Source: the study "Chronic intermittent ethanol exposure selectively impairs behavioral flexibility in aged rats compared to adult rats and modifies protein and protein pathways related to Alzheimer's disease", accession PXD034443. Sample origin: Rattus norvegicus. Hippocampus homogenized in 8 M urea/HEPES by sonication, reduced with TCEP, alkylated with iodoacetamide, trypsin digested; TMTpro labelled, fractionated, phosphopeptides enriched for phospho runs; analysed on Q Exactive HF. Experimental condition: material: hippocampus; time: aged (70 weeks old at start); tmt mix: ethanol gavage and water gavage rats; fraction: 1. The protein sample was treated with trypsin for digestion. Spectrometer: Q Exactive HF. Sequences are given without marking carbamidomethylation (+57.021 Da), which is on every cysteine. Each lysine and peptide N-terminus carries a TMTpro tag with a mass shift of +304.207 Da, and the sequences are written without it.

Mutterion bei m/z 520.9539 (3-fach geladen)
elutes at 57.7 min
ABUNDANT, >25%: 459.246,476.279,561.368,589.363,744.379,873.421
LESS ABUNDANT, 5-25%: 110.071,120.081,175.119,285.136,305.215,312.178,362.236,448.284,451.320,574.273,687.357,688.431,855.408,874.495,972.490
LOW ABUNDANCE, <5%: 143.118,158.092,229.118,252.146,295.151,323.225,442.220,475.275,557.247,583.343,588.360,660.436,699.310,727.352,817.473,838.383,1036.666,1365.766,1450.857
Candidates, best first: {"GNLVEGLDFHR": "firm, 99%"}
Modifications: only the fixed ones; Chemical formula: C63[13C]7H110N18[15N]2O20; Monoisotopic mass: 1559.8381 Da; Explained intensity: 94%; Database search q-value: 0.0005; Source protein: Calcium/calmodulin-dependent protein kinase type II subunit alpha (Camk2a, P11275); Protein positions: 386-396; Observed mass: 1559.840 Da; Order taken from the database: none
Fragment ions: {"476.279": "b2", "589.363": "b3", "873.421": "y7", "744.379": "y6", "561.368": "a3", "459.246": "y3", "855.408": "y7-H2O", "574.273": "y4", "175.119": "y1", "110.071": "H immonium", "688.431": "b4", "972.490": "y8", "687.357": "y5", "448.284": "a2", "362.236": "b1", "312.178": "y2", "305.215": "cleaved tag", "120.081": "F immonium", "874.495": "b6", "285.136": "int FH", "295.151": "y2-NH3", "442.220": "y3-NH3", "727.352": "y6-NH3", "660.436": "a4", "557.247": "y4-NH3", "817.473": "b5", "229.118": "int VE", "158.092": "y1-NH3"}